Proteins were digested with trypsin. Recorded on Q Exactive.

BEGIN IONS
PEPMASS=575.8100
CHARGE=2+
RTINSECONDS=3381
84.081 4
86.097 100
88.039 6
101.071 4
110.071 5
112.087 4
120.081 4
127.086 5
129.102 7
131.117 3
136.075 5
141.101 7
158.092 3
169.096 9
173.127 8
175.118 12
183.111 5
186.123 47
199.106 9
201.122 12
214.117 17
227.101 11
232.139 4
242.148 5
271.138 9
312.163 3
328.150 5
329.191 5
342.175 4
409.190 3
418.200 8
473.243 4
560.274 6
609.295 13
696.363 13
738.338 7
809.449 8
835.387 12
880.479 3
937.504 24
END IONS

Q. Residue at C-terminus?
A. Arginine [R].

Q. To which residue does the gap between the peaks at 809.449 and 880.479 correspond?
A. gap=71.030; residue=alanine (A); residue mass=71.037

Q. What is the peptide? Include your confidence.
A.
- NVGAISAYLSR, probability 99%

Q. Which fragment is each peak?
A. 175.118 (y1), 696.363 (y6), 809.449 (y7), 880.479 (y8), 937.504 (y9), 214.117 (b2), 271.138 (b3), 342.175 (b4), 158.092 (y1-NH3), 186.123 (a2), 173.127 (internal-IS-CO), 183.111 (internal-IS-H2O), 201.122 (internal-IS), 242.148 (internal-GAI), 86.097 (immonium L/I), 112.087 (immonium R-NH3), 136.075 (immonium Y)

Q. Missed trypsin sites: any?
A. Missed cleavages: none.